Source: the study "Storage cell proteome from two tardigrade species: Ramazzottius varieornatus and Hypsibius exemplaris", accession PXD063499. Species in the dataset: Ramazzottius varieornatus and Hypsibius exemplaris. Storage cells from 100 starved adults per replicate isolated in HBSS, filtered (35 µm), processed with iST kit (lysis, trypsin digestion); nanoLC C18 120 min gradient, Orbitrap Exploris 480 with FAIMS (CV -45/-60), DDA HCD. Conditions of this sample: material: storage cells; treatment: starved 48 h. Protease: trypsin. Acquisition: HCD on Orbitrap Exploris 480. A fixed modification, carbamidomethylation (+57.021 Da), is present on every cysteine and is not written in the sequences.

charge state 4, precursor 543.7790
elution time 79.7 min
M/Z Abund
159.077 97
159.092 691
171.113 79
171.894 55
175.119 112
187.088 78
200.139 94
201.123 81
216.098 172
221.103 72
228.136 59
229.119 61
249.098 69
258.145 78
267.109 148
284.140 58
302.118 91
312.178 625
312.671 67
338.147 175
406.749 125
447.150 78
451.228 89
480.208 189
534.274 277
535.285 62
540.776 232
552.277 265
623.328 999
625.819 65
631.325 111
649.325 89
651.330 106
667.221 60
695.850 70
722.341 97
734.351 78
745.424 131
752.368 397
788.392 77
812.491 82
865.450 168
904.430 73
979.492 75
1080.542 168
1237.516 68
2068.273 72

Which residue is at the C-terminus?
R = arginine.

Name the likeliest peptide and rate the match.
EHALTPWSAVTNIEPVDHR (prob. 99%)

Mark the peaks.
159.077 int SA; 159.092 Imm-W; 171.113 int AV; 175.119 y1; 201.123 int VT; 216.098 int TN; 249.098 b2-H2O; 258.145 int SAV; 267.109 b2; 284.140 int PW; 312.178 y2; 338.147 b3; 451.228 b4; 534.274 b5-H2O; 540.776 y9 2+; 552.277 b5; 623.328 y5; 625.819 y11 2+; 631.325 b6-H2O; 649.325 b6; 734.351 y6-H2O; 752.368 y6; 865.450 y7; 904.430 b8-H2O; 979.492 y8; 1080.542 y9

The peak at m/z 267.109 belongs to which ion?
That's b2 at m/z 267.109, in other words the first 2 residues (EH), charge 1+.